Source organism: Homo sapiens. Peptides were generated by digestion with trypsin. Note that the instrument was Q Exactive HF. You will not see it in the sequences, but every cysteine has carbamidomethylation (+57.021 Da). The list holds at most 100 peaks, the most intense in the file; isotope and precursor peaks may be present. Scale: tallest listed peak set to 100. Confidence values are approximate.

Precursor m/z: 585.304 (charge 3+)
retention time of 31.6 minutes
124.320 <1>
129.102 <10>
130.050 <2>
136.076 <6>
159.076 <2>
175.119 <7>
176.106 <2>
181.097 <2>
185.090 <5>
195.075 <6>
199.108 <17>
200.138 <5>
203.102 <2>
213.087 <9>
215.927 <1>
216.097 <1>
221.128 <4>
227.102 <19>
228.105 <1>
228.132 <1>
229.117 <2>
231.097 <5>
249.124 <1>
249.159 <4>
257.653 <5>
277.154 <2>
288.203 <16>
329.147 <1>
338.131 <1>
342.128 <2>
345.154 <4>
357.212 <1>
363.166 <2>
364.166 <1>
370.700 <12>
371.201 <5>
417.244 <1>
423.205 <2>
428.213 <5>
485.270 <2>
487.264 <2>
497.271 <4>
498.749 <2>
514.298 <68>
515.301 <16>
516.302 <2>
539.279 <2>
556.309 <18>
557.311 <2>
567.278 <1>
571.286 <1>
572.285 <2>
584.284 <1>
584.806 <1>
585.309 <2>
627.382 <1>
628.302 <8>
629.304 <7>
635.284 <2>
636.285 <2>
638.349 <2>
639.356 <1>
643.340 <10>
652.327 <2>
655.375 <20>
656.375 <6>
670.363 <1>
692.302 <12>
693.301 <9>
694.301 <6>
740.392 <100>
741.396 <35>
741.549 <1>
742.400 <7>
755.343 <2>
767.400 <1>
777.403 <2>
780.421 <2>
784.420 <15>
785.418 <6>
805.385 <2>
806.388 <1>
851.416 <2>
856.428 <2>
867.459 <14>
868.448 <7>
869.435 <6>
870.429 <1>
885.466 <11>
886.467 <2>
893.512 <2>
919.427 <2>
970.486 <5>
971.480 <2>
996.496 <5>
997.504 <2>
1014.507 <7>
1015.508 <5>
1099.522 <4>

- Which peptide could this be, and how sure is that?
  KVEQAVETEPEPELR
Certainty: confident, 99%

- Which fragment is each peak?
  - y1, 175.12
- int EP-CO, 199.11
- int ET-CO, 203.10
- int ET-H2O, 213.09
- int EP, 227.10
- int EP iso1, 228.11
- int VE, 229.12
- int ET, 231.10
- y4^2, 257.65
- y2, 288.20
- int EQA, 329.15
- b3, 357.21
- y6^2, 370.70
- y6^2 iso1, 371.20
- y3, 417.24
- int VEQA, 428.21
- b4, 485.27
- y4-NH3, 497.27
- b9-H2O^2, 498.75
- y4, 514.30
- y4 iso1, 515.30
- y4 iso2, 516.30
- b5-NH3, 539.28
- b5, 556.31
- b5 iso1, 557.31
- a6, 627.38
- b6-NH3, 638.35
- y5, 643.34
- b6, 655.38
- b6 iso1, 656.38
- y6, 740.39
- y6 iso1, 741.40
- y6 iso2, 742.40
- b7-NH3, 767.40
- b7, 784.42
- b7 iso1, 785.42
- y7-H2O, 851.42
- b8-H2O, 867.46
- b8-NH3, 868.45
- y7, 869.44
- b8, 885.47
- b8 iso1, 886.47
- y8, 970.49
- b9-H2O, 996.50
- b9-H2O iso1, 997.50
- b9, 1014.51
- b9 iso1, 1015.51
- y9, 1099.52

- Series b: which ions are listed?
  b3, b4, b5, b6, b7, b8 and b9.

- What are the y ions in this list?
  y1, y2, y3, y4, y5, y6, y7, y8 and y9.

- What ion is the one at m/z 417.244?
  The peak at m/z 417.244 is the ion y3, which here means the last 3 residues (ELR), charge 1+.